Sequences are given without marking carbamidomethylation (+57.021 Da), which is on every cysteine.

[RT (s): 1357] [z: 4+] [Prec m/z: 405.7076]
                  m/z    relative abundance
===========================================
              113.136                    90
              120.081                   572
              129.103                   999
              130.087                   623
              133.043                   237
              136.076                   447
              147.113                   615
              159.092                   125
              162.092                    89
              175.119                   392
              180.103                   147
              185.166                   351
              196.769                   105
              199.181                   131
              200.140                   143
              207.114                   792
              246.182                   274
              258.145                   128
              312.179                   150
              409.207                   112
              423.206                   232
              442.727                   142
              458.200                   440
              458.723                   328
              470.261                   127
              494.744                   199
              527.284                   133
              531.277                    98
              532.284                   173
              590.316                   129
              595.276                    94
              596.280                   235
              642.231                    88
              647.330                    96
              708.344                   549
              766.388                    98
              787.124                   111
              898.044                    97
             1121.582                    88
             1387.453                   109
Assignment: RDADLHHAACNIVK
Estimated probability: 90%
Error: +0.9 ppm
Share of listed intensity explained: 43%
Bond coverage: 6 of 13
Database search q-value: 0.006
Protein match: Chromosome 1 open reading frame 50 (cunh1orf50, E6ZGA2)
Protein positions: 91-104
Protein's organism: Dicentrarchus labrax
Residues whose order the peaks leave open: R1-D4, L5-H6, A9-I12
Annotated peaks:
129.103 → y1-H2O
130.087 → y1-NH3
147.113 → y1
708.344 → b6
458.200 → b4
458.723 → b8²⁺
246.182 → y2
133.043 → C(cam) immonium
423.206 → b7²⁺

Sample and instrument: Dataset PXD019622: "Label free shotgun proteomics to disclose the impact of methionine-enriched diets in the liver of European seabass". The sample was obtained from Dicentrarchus labrax. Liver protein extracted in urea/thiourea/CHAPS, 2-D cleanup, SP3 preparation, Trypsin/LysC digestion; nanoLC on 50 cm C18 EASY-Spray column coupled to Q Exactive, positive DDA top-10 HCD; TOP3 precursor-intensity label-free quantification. Recorded for this sample: material: liver; time: 85 days of feeding. Peptides were generated by digestion with trypsin. What were the spectra measured on? Q Exactive.